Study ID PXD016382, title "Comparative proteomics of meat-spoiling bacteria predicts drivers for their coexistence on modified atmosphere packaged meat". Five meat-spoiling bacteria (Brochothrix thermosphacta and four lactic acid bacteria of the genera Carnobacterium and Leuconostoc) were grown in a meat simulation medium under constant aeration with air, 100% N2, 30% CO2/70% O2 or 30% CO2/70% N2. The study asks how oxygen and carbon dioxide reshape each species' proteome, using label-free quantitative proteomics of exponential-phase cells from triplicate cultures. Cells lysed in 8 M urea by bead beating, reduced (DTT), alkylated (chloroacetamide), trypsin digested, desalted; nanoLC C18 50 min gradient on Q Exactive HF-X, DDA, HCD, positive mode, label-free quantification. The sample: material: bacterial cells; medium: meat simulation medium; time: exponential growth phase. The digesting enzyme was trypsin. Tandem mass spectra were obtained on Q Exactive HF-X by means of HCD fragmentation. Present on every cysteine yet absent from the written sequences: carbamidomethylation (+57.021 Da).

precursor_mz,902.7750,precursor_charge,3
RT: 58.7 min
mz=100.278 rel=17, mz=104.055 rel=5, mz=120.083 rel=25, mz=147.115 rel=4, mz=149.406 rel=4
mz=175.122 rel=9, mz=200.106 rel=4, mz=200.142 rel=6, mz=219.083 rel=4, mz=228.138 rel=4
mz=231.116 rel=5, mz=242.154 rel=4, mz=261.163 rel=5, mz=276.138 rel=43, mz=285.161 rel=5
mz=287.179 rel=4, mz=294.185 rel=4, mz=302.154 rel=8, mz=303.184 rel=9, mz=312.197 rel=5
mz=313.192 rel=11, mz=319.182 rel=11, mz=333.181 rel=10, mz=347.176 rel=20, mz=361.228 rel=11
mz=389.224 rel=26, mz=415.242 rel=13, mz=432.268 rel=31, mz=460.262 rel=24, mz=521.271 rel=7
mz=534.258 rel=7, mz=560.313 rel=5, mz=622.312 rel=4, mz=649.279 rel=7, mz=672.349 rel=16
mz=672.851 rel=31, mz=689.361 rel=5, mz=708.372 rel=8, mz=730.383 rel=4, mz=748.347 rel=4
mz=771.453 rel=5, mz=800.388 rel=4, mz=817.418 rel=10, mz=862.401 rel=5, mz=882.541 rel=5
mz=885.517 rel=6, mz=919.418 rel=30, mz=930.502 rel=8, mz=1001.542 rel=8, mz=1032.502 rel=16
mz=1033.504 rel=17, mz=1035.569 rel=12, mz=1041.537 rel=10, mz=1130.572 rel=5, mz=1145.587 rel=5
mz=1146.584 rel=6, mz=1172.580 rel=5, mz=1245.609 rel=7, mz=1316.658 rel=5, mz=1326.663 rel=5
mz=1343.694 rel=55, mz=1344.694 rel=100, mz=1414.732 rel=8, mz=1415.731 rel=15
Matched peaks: 147.12 = y1, 333.18 = y3, 560.31 = y5, 689.36 = y6, 817.42 = y7, 930.50 = y8, 1001.54 = y9, 1130.57 = y10, 1245.61 = y11, 1316.66 = y12, 285.16 = b3, 1041.54 = b10, 521.27 = b10^2+, 1172.58 = b11, 622.31 = b12^2+, 800.39 = y7-NH3, 1326.66 = b13-CH4SO, 104.06 = Imm-M
Candidate: NGLAKDELEAMAM[+15.9949]ADEAIQENIADK (prob. 90%)
Modified residues: oxidation on M13 | Elemental formula: C111H184N30O44S2 | Theoretical neutral mass: 2705.2524 Da | Error: +18.7 ppm | Cleavages seen: 14 of 24 | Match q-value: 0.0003 | Source protein: Leucine--tRNA ligase (leuS, A0A1D2L472) | Location: 763-787